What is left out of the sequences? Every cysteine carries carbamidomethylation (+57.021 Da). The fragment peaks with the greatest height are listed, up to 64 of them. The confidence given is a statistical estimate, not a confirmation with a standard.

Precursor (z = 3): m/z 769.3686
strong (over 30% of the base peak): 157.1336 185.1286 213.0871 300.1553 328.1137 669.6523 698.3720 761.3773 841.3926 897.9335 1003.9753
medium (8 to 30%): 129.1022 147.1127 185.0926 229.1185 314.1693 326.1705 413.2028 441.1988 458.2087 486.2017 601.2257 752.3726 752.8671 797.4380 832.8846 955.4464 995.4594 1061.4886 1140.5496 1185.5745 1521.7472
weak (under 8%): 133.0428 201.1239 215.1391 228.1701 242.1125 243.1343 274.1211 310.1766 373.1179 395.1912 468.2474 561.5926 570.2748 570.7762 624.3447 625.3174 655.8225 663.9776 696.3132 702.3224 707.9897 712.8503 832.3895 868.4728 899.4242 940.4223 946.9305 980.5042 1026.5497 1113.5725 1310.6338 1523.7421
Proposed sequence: ALDPDICPNGICENLRGTYK
Estimated probability: 99%
Precursor error: +0.4 ppm | Bond coverage: 13 of 19 | Species: Homo sapiens | Measured neutral mass: 2305.084 Da
Peak annotations: y1-H2O = 129.1022 | C(cam) immonium = 133.0428 | y1 = 147.1127 | a2 = 157.1336 | int. DP-CO = 185.0926 | b2 = 185.1286 | int. LD-CO = 201.1239 | int. DP = 213.0871 | int. LD = 229.1185 | int. IC = 274.1211 | b3 = 300.1553 | y2 = 310.1766 | int. LDP = 326.1705 | int. DPD = 328.1137 | int. LDPD = 441.1988 | y4 = 468.2474 | int. PDIC = 486.2017 | y9^2+ = 570.7762 | y5 = 624.3447 | b6 = 625.3174 | y11^2+ = 655.8225 | y17^3+ = 669.6523 | y18^3+ = 707.9897 | y12^2+ = 712.8503 | y13-H2O^2+ = 752.3726 | y13-NH3^2+ = 752.8671 | y13^2+ = 761.3773 | y14-H2O^2+ = 832.3895 | y14-NH3^2+ = 832.8846 | y14^2+ = 841.3926 | y15^2+ = 897.9335 | y16-NH3^2+ = 946.9305 | y16^2+ = 955.4464 | y17-NH3^2+ = 995.4594 | y17^2+ = 1003.9753 | y18^2+ = 1061.4886 | y9 = 1140.5496 | y13 = 1521.7472

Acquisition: The sample was prepared from Homo sapiens. The sample: material: colorectal tissue, microdissected cells (FFPE); clinical group: adenoma. The fragments were produced by HCD.